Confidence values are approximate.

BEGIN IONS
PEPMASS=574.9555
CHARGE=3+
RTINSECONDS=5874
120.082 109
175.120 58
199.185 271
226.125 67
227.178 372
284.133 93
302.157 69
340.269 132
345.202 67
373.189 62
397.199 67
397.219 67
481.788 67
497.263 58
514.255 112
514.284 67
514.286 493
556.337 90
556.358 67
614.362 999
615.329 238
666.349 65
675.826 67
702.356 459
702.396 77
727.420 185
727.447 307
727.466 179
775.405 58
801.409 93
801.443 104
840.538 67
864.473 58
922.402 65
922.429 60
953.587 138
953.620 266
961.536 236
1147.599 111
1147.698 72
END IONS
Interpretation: FGPAPFSAM(+15.99)VSTPQNR 0.70; FGPAPFSSMVSTPQNR 0.25
Another sequence also explains some of the peaks.
Measured neutral mass: 1721.845 Da
Annotated peaks under the best match:
175.120,y(1)
514.284,y(4)
615.329,y(5)
702.356,y(6)
801.409,y(7)
675.826,y(12)++
302.157,b(3)
373.189,b(4)
775.405,b(8)
922.402,b(9)
497.263,y(4)-NH3
284.133,b(3)-H2O
120.082,Imm-F

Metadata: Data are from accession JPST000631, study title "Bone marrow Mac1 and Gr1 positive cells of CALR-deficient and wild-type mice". Material from Mus musculus was analysed. Sample details: material: bone marrow Mac1+ Gr1+ cells; genotype: hematopoietic Calr knockout (Mx-cre;Calr f/-). Digestion protease: trypsin. Source instrument: TripleTOF 5600.